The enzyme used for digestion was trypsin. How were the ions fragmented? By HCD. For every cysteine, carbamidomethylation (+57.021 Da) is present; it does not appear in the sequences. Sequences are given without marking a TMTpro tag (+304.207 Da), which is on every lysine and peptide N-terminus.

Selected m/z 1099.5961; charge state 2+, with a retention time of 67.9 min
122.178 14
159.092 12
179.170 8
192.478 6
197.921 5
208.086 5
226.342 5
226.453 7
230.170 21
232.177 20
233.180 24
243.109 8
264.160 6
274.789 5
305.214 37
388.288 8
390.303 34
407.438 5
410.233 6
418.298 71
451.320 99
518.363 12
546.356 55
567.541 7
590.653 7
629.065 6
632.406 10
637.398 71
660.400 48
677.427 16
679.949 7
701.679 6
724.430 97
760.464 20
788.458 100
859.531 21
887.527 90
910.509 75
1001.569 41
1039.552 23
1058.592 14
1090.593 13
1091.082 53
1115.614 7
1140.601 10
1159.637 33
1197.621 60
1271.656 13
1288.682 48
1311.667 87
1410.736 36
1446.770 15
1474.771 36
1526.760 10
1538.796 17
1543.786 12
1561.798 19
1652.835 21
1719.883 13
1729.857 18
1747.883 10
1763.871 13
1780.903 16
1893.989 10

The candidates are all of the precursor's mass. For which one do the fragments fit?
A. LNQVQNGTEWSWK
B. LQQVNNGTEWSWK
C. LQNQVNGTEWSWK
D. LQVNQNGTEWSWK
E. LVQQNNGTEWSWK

Answer: C (LQNQVNGTEWSWK).

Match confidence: very high
Marked peaks: 451.320 y1, 637.398 y2, 724.430 y3, 910.509 y4, 1039.552 y5, 1140.601 y6, 1197.621 y7, 1311.667 y8, 1410.736 y9, 1538.796 y10, 1652.835 y11, 1780.903 y12, 418.298 b1, 546.356 b2, 660.400 b3, 788.458 b4, 887.527 b5, 1001.569 b6, 1058.592 b7, 1159.637 b8, 1288.682 b9, 1474.771 b10, 1561.798 b11, 1747.883 b12, 1763.871 y12-NH3, 1271.656 b9-NH3, 1543.786 b11-H2O, 1729.857 b12-H2O, 390.303 a1, 518.363 a2, 632.406 a3, 760.464 a4, 859.531 a5, 1446.770 a10, 1719.883 a12, 1090.593 precursor-H2O^2, 1091.082 precursor-NH3^2, 243.109 int. QN, 159.092 imm(W), 305.214 cleaved tag